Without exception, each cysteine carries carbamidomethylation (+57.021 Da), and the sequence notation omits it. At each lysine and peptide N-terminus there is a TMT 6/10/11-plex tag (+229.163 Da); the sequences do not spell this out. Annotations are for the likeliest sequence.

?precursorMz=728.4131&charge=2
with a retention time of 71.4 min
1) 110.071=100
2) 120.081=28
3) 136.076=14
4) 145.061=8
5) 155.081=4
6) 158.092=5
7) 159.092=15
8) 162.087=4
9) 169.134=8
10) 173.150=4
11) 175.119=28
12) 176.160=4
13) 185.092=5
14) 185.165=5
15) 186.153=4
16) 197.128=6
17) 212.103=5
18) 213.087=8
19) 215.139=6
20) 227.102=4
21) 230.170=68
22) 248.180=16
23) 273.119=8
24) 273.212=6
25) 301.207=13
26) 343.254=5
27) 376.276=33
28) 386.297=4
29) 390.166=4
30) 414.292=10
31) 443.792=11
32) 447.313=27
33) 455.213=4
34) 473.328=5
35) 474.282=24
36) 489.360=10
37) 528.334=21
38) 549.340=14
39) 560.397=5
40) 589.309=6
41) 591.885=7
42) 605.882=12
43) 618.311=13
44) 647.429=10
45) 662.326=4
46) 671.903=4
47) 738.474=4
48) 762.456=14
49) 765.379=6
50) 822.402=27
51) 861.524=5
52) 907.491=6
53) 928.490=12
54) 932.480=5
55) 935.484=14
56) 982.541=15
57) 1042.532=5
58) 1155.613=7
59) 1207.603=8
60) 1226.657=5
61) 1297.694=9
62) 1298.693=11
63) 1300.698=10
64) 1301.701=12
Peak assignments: 175.119 = y1 +R | 474.282 = y3 +WL | 589.309 = y4 +D | 928.490 = y7 +PLE | 1042.532 = y8 +N | 1155.613 = y9 +L | 301.207 = b1 +A | 414.292 = b2 +L | 528.334 = b3 +N | 738.474 = b5 +PL | 982.541 = b7 +ED | 158.092 = y1-NH3 | 273.212 = a1 | 386.297 = a2 | 455.213 = PLED internal | 159.092 = Imm-W | 230.170 = cleaved tag
What it could be: {"ALNPLEDWLR": 0.99}
Mods: only the fixed ones
Formula: C64[13C]4H107N16[15N]O18
Calculated mass: 1454.8085 Da
Mass error: +2.2 ppm
Explained intensity: 32%
Bond coverage: 7 of 9
From protein: Valine--tRNA ligase (Vars1, Q9Z1Q9)
Residues: 138-147
Measured neutral mass: 1454.812 Da

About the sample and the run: Organism: Mus musculus. Conditions of this sample: strain: C57BL/6N; sex: male and female mixed in TMT set. enzyme=trypsin. Mass spectrometer: Orbitrap Exploris 240. Fragmentation method: HCD.